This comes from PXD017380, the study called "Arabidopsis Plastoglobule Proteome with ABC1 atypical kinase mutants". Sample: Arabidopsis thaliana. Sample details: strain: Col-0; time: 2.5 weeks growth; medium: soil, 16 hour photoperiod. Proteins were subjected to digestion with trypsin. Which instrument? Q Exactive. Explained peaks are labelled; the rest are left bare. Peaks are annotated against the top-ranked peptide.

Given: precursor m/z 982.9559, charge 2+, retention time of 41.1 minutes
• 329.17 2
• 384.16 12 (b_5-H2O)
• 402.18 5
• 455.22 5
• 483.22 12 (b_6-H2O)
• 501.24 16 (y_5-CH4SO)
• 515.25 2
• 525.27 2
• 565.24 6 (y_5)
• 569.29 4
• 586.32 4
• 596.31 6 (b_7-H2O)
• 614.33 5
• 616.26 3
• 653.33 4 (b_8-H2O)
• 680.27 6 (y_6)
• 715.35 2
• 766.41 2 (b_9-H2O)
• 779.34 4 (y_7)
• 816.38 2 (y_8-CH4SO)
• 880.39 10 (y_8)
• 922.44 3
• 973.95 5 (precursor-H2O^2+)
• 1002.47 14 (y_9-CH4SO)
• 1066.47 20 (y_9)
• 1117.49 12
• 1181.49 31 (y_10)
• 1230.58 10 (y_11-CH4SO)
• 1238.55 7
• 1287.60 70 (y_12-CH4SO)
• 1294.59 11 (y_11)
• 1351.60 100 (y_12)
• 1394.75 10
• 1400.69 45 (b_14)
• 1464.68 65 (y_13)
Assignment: GTGADVIGLDWTVDM[Oxidation]ADGR, probability 99%
Monoisotopic mass: 1963.8946 Da | Precursor error: +1.4 ppm | Matched intensity: 87% | Cleavages seen: 9 of 18 | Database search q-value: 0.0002 | Residues whose order the peaks leave open: G1-V6, M15-R19